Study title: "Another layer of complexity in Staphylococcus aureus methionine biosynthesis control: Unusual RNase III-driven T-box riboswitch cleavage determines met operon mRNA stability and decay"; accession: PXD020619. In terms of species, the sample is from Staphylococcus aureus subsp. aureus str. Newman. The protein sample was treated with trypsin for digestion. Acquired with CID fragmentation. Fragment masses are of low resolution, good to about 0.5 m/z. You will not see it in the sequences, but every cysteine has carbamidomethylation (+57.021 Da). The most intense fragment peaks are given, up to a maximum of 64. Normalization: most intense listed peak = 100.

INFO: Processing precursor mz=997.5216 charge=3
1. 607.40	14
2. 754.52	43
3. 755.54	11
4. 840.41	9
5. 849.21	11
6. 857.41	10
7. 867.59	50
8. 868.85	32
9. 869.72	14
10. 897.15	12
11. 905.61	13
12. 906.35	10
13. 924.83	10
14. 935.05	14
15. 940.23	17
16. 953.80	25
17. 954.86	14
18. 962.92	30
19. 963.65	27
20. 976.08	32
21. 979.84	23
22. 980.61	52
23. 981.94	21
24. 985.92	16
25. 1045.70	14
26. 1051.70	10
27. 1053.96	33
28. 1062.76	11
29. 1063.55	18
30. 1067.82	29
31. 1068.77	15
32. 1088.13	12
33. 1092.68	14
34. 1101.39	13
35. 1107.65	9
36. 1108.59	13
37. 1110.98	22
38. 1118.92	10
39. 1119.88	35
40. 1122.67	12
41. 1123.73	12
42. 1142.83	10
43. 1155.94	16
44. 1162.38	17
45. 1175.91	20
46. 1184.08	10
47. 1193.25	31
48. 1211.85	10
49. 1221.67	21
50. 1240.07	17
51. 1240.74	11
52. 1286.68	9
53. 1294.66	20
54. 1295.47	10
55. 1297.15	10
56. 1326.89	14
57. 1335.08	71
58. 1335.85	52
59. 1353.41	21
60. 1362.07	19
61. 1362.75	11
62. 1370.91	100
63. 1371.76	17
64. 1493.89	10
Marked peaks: 607.40 = y6; 754.52 = y7 +F; 867.59 = y8 +L; 980.61 = y9 +I; 1067.82 = y10 +S; 1294.66 = y13 +GGL; 1493.89 = y15 +AQ; 935.05 = y18^2 +PYD; 1051.70 = b9; 1122.67 = b10 +A; 849.21 = b15^2; 906.35 = b17^2 +GG; 962.92 = b18^2 +L; 1062.76 = b20^2 +SI; 1335.08 = b25^2; 963.65 = y9-NH3; 897.15 = b17-H2O^2; 755.54 = y7+i; 1068.77 = y10+i; 1295.47 = y13+i
Best candidate: NFDVIHPLDAPYDAQGGLSILFGNIAPK(+8.01) - fairly high, 90%
Mods: a heavy SILAC label on K28 | Formula: C132[13C]6H208N32[15N]2O40 | Theoretical neutral mass: 2989.5429 Da | Share of listed intensity explained: 35% | Cleavages seen: 11 of 27 | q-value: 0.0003 | Stretches of unproven order: N1-D9, P11-D13, A14-Q15, G23-I25, A26-K28